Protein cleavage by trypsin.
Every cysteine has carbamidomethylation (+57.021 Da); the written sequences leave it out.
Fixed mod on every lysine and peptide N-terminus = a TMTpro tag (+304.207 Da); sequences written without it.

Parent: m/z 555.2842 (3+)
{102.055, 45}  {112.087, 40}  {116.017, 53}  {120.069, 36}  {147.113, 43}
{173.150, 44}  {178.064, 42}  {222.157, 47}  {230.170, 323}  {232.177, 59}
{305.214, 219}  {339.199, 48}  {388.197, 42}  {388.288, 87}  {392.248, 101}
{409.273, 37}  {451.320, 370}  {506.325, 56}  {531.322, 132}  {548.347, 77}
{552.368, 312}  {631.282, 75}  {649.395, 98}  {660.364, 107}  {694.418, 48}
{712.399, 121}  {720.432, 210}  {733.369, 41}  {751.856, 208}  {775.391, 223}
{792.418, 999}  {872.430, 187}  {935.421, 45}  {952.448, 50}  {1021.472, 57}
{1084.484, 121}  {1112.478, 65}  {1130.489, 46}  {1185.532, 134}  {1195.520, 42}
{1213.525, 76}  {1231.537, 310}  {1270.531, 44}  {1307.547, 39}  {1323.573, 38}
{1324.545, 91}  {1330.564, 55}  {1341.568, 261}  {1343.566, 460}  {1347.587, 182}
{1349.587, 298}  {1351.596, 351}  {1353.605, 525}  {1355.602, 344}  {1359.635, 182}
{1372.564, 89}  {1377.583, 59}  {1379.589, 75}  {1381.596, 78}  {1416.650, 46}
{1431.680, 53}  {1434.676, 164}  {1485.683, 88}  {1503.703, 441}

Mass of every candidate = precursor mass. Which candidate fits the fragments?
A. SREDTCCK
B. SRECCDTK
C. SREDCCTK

(C)
The b and y ion matches total 7 for A, 7 for B and 11 for C.

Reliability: very high
Identified fragments: [(102.055, "imm. E"), (112.087, "imm. R-NH3"), (305.214, "tag ion"), (339.199, "b(3)^2"), (388.197, "b(4)-NH3^2"), (392.248, "b(1)"), (451.320, "y(1)"), (531.322, "b(2)-NH3"), (548.347, "b(2)"), (552.368, "y(2)"), (649.395, "a(3)"), (660.364, "b(3)-NH3"), (712.399, "y(3)"), (775.391, "b(4)-NH3"), (792.418, "b(4)"), (872.430, "y(4)"), (935.421, "b(5)-NH3"), (952.448, "b(5)"), (1084.484, "a(6)"), (1112.478, "b(6)"), (1185.532, "a(7)"), (1195.520, "b(7)-H2O"), (1213.525, "b(7)")]